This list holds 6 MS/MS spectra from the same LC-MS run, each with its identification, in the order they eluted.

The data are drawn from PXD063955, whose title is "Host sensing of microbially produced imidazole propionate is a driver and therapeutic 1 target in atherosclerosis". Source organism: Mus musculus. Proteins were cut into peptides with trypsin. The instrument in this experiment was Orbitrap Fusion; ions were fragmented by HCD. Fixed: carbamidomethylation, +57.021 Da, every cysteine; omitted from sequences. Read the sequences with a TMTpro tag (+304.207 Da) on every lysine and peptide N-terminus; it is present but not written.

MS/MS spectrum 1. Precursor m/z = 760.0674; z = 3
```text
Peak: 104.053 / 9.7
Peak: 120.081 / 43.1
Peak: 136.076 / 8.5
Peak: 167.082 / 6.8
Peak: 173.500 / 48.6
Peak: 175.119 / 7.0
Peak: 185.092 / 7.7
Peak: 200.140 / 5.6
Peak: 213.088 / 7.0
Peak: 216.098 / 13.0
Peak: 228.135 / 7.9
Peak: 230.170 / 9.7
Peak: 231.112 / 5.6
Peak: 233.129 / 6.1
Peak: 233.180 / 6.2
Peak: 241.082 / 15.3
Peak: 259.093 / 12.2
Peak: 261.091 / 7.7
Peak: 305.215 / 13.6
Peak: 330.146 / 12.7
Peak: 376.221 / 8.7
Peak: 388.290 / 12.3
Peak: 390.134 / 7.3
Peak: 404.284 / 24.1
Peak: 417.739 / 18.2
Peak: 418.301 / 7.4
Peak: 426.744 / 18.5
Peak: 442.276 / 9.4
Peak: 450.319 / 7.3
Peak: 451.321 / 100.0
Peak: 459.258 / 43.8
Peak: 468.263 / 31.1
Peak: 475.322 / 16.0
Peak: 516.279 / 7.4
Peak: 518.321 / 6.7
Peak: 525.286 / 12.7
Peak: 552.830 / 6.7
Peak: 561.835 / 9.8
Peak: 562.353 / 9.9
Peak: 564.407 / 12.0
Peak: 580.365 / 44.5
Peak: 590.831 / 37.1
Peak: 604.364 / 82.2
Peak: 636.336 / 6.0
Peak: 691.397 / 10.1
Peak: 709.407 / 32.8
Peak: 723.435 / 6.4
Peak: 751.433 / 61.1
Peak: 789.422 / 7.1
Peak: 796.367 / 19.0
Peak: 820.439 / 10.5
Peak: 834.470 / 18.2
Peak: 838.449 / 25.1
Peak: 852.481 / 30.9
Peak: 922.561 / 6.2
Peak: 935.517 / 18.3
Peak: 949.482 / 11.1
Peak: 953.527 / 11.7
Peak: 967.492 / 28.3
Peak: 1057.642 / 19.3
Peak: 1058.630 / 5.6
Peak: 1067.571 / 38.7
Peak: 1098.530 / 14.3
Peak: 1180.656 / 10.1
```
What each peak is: y1 = 451.32, y2 = 580.37, y3 = 709.41, y4 = 838.45, y5 = 967.49, y6 = 1098.53, b1 = 404.28, b2 = 475.32, b3 = 604.36, b4 = 751.43, b5 = 852.48, b6 = 953.53, b7 = 1067.57, b8 = 1180.66, y2-H2O = 562.35, y3-H2O = 691.40, y4-H2O = 820.44, y5-H2O = 949.48, b5-H2O = 834.47, b6-H2O = 935.52, a4 = 723.44, internal NL-CO = 200.14, internal TN = 216.10, internal NL = 228.14, internal EE-H2O = 241.08, internal EE = 259.09, internal ME = 261.09, internal MEE = 390.13, immonium M = 104.05, immonium F = 120.08, whole tag = 305.22
Peptide matches:
* VAEFTTNLMEEEEK (0.99)
Formula: C87[13C]14H162N18[15N]4O34S
Precursor mass error: +4.7 ppm
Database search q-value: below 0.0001
Order not shown by the fragments: none

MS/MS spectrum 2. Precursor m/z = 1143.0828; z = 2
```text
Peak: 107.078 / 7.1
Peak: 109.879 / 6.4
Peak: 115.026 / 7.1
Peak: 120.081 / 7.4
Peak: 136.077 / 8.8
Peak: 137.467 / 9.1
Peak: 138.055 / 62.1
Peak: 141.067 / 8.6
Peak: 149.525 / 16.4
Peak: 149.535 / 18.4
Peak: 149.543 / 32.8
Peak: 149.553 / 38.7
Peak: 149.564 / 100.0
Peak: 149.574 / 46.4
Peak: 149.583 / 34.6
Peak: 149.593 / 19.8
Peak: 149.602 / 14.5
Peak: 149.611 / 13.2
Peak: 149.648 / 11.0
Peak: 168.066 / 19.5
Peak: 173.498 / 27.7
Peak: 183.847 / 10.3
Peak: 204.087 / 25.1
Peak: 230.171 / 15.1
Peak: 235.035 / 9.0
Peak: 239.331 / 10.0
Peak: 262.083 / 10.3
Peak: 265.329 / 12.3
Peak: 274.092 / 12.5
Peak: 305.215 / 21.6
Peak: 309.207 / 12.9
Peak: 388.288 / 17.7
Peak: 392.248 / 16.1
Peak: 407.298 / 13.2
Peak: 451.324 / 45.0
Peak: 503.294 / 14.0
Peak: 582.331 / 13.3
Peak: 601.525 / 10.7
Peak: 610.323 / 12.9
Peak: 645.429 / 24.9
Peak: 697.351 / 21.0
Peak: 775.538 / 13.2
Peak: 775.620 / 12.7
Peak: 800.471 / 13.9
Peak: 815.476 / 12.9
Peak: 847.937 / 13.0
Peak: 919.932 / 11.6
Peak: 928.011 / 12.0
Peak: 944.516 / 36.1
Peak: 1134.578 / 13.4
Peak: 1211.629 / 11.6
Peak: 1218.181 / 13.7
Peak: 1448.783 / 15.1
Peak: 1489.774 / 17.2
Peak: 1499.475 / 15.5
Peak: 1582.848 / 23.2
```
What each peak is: y4 = 503.29, y7 = 815.48, y8 = 944.52, y13 = 1489.77, b1 = 392.25, b3 = 610.32, b4 = 697.35, a3 = 582.33, p-NH3++ = 1134.58, whole tag = 305.22
Peptide matches:
* SSMSVTSLEDELQASIQR (0.90)
Formula: C88[13C]7H162N24[15N]2O36S
Precursor mass error: -1.3 ppm
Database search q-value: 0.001
Order not shown by the fragments: S2-M3, T6-D10, L12-A14, S15-R18

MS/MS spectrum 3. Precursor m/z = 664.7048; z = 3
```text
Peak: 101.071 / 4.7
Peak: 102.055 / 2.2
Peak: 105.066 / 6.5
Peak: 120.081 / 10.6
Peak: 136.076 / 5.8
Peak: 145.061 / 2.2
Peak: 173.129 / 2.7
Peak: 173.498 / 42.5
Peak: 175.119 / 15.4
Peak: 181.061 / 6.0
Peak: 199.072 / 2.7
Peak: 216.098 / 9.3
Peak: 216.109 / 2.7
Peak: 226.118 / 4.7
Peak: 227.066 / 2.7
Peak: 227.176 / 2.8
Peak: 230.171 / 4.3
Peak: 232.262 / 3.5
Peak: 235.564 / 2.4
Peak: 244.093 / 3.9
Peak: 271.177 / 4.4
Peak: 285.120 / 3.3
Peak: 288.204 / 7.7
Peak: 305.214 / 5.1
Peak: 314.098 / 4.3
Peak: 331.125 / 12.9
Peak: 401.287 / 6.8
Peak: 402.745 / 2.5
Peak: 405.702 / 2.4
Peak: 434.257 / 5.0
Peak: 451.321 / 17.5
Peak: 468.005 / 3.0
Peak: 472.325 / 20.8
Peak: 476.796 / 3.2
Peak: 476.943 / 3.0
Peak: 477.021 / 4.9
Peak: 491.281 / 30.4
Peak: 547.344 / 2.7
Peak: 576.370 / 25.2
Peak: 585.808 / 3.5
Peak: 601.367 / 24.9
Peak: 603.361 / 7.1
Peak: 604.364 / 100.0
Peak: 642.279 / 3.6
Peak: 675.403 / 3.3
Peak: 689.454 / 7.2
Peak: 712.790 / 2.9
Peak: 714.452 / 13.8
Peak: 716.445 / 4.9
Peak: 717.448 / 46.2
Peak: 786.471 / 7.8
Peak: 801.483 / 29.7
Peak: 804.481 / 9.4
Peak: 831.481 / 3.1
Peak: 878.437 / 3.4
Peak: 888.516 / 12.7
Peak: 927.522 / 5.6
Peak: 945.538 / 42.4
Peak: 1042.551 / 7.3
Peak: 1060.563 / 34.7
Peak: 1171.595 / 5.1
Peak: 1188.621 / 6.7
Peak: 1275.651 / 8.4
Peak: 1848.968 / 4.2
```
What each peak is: y1 = 175.12, y2 = 288.20, y3 = 401.29, y4 = 472.33, y5 = 601.37, y6 = 714.45, y7 = 801.48, y8 = 888.52, y9 = 945.54, y10 = 1060.56, y11 = 1188.62, y12 = 1275.65, b1 = 434.26, b2 = 491.28, b3 = 604.36, b4 = 717.45, b5 = 804.48, y2-NH3 = 271.18, y9-H2O = 927.52, y10-H2O = 1042.55, y11-NH3 = 1171.60, y11-H2O++ = 585.81, b5-H2O = 786.47, a3 = 576.37, a4 = 689.45, internal GS = 145.06, internal SQ = 216.10, internal LI = 227.18, internal QD = 244.09, internal SQD = 331.13, immonium Q = 101.07, immonium E = 102.06, whole tag = 305.21
Peptide matches:
* EGLISQDGSSLEALLR (0.99)
Formula: C79[13C]7H147N21[15N]2O30
Precursor mass error: +3.3 ppm
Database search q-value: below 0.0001
Order not shown by the fragments: none

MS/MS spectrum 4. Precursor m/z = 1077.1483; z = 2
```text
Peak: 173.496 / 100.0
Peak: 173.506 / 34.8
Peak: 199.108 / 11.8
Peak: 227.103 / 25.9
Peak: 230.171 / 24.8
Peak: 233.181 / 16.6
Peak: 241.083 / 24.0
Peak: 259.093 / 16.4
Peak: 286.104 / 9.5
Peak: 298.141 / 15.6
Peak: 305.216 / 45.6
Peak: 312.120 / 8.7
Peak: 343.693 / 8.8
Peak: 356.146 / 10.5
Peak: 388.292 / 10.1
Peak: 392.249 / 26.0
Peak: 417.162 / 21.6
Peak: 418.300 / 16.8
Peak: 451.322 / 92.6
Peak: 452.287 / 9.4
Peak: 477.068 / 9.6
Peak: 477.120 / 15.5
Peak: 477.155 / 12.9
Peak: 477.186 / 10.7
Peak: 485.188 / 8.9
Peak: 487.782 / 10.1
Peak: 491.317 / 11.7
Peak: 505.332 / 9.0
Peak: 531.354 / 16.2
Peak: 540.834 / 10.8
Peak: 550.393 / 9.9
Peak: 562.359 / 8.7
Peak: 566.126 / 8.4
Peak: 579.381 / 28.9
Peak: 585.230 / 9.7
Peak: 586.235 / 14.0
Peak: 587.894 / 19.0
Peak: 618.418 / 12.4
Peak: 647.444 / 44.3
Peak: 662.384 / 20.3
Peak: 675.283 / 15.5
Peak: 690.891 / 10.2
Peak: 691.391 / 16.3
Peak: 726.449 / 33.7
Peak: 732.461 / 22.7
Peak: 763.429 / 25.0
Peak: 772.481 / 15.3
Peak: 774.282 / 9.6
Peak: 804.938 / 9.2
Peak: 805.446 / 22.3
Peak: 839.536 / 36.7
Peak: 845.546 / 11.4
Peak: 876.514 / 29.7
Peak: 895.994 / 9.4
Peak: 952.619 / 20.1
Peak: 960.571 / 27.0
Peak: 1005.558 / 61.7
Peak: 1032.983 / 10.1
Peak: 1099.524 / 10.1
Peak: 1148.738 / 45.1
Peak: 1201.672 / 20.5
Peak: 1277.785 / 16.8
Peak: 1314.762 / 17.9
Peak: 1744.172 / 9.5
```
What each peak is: y1 = 451.32, y2 = 579.38, y3 = 726.45, y4 = 839.54, y5 = 952.62, y7 = 1148.74, y8 = 1277.79, b1 = 392.25, b2 = 491.32, b4 = 662.38, b5 = 763.43, b6 = 876.51, b7 = 1005.56, b9 = 1201.67, b10 = 1314.76, y2-NH3 = 562.36, whole tag = 305.22
Peptide matches:
* SVGNTIEPVILFQK (0.99)
Formula: C87[13C]14H167N19[15N]4O27
Precursor mass error: +3.1 ppm
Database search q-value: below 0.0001
Order not shown by the fragments: G3-N4, P8-V9

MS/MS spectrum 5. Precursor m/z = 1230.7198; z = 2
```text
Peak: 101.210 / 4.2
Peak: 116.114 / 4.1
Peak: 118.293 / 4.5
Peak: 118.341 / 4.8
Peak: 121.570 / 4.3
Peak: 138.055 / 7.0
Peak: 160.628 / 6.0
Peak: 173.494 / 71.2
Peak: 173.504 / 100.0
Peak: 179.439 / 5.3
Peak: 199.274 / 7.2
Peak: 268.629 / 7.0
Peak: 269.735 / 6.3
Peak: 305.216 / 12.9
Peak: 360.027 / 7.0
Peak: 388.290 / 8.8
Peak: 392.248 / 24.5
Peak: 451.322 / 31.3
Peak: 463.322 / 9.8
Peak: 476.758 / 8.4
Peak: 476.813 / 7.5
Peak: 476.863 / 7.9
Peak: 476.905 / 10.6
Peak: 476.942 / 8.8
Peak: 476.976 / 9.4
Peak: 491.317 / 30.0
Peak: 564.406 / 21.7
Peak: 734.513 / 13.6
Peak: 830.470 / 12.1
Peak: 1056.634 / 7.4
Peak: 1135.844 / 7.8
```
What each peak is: y1 = 451.32, y2 = 564.41, y4 = 734.51, b1 = 392.25, b2 = 491.32, b5 = 830.47, a2 = 463.32, whole tag = 305.22
Peptide matches:
* SVPNQPTTNEILQAVLK (0.90)
Formula: C97[13C]14H188N24[15N]4O33
Precursor mass error: +0.2 ppm
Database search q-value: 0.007
Order not shown by the fragments: P3-Q5, P6-Q13, A14-V15

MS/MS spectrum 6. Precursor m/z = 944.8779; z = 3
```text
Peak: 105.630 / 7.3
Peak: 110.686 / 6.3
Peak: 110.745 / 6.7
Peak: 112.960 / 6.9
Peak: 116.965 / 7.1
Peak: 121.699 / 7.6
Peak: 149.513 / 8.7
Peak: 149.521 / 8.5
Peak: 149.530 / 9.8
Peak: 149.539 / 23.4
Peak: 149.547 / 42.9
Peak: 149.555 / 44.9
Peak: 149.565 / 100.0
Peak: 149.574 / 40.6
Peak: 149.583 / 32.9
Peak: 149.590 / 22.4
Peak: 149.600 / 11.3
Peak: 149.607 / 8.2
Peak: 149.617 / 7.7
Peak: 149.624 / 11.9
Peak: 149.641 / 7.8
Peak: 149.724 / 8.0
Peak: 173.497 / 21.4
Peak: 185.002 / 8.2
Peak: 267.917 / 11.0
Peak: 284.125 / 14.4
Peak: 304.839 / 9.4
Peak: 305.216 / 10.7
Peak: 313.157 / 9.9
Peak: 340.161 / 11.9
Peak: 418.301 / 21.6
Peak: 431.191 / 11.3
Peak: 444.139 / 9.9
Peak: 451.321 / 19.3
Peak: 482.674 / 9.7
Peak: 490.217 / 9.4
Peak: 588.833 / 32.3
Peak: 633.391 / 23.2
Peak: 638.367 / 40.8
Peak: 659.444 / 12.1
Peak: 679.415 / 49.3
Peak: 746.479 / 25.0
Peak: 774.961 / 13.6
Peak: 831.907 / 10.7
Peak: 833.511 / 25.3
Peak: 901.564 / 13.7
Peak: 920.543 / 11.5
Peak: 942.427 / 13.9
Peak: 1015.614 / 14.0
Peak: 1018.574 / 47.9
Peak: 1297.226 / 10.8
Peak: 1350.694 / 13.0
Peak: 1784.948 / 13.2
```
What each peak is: y1 = 451.32, y3 = 679.42, y6 = 1018.57, b3 = 633.39, b4 = 746.48, b5 = 833.51, b6 = 920.54, internal SSQQ = 431.19, whole tag = 305.22
Peptide matches:
* TNILSSQQVIVDVLPNQPMK (0.90)
Formula: C113[13C]14H216N28[15N]4O37S
Precursor mass error: +1.5 ppm
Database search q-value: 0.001
Order not shown by the fragments: T1-I3, Q7-L14, P15-Q17, P18-M19